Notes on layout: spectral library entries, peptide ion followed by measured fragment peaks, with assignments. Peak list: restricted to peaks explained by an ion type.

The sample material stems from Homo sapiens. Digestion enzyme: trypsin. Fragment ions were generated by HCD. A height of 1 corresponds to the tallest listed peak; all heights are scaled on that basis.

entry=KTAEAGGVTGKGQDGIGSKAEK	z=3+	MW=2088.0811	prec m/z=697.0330
# ProductMz;rel. int.;Ion
101.071;0.020;immonium Q
101.107;0.054;a1
102.055;0.017;immonium E
129.102;1.000;y1-H2O
130.086;0.076;y1-NH3
145.097;0.107;internal TA-CO
147.112;0.107;y1
173.092;0.146;internal TA
186.123;0.083;internal GK
201.086;0.022;internal AE
212.139;0.069;b2-H2O
213.123;0.017;b2-NH3
230.150;0.072;b2
258.144;0.020;y2-H2O
276.155;0.048;y2
287.171;0.021;internal TGK
302.134;0.065;internal TAE
347.191;0.091;y3
373.171;0.028;internal TAEA
430.228;0.025;b4
501.265;0.023;b5
545.281;0.060;y11(2+)
619.339;0.117;y6
650.828;0.099;b14(2+)
688.360;0.061;y14(2+)
691.031;0.146;parent-H2O(3+)
714.379;0.050;b8
735.877;0.016;b16(2+)
766.405;0.019;y16(2+)
789.446;0.174;y8
794.915;0.096;y17(2+)
795.418;0.109;y17(2+) 13C
815.422;0.022;b9
830.434;0.139;y18(2+)
872.447;0.068;b10
894.957;0.091;y19(2+)
904.465;0.049;y9
921.962;0.028;y20-NH3(2+)
930.474;0.238;y20(2+)
971.991;0.058;b21(2+)
972.488;0.094;y21-NH3(2+)
980.997;0.289;y21(2+)
1032.535;0.022;y10
1089.547;0.077;y11
1217.640;0.019;y12
1274.672;0.020;y13
Certainty: 99%

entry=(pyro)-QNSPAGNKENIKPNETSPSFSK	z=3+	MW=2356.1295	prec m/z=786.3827
# ProductMz;rel. int.;Ion
120.081;0.098;immonium F
129.102;1.000;y1-H2O
130.086;0.061;y1-NH3
147.112;0.128;y1
202.082;0.040;internal NS
212.102;0.064;internal PN
216.134;0.050;y2-H2O
226.082;0.046;b2
234.144;0.175;y2
242.186;0.040;internal IK
313.113;0.045;b3
340.160;0.040;internal PAGN
341.145;0.043;internal PNE
381.212;0.043;y3
382.171;0.045;b8-NH3(2+)
410.166;0.109;b4
481.203;0.078;b5
547.260;0.336;y10(2+)
565.297;0.154;y5
611.307;0.139;y11(2+)
652.268;0.031;b7
652.330;0.055;y6
681.344;0.031;b13(2+)
682.347;0.139;y19(3+)
682.681;0.195;y19(3+) 13C
711.357;0.038;y20(3+)
753.376;0.090;y7
780.709;0.157;parent-NH3(3+)
789.393;0.031;y14(2+)
882.419;0.047;y8
909.402;0.048;b9
938.971;0.077;y17(2+)
974.488;0.040;y18(2+)
996.457;0.060;y9
1023.015;0.044;y19(2+)
1075.505;0.037;y10-H2O
1093.513;0.638;y10
1108.537;0.053;a11
1119.510;0.051;b11-NH3
1136.529;0.164;b11
1221.614;0.038;y11
1264.625;0.074;b12
Certainty: 99%

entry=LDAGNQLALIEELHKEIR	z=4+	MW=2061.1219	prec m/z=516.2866
# ProductMz;rel. int.;Ion
101.071;0.120;immonium Q
157.133;0.227;internal LA-CO
175.118;0.190;y1
185.128;0.228;internal LA
199.180;0.254;internal LI-CO
201.122;0.172;a2
227.175;0.132;internal LI
229.117;0.276;b2
243.108;0.145;internal NQ
243.133;0.079;internal IE
288.202;0.421;y2
298.213;0.107;internal LAL
357.178;0.107;b4
417.244;0.128;y3
454.190;0.081;b5-NH3
462.761;0.157;y7(2+)
471.218;0.099;b5
518.281;0.154;y8-H2O(2+)
527.287;0.470;y8(2+)
545.340;0.234;y4
582.250;0.307;b6-NH3
583.828;0.805;y9(2+)
599.275;0.573;b6
640.370;0.857;y10(2+)
675.888;1.000;y11(2+)
682.398;0.425;y5
712.355;0.081;b7
732.433;0.164;y12(2+)
766.374;0.087;b8-NH3
795.480;0.189;y6
924.524;0.173;y7
1053.565;0.429;y8
Certainty: 99%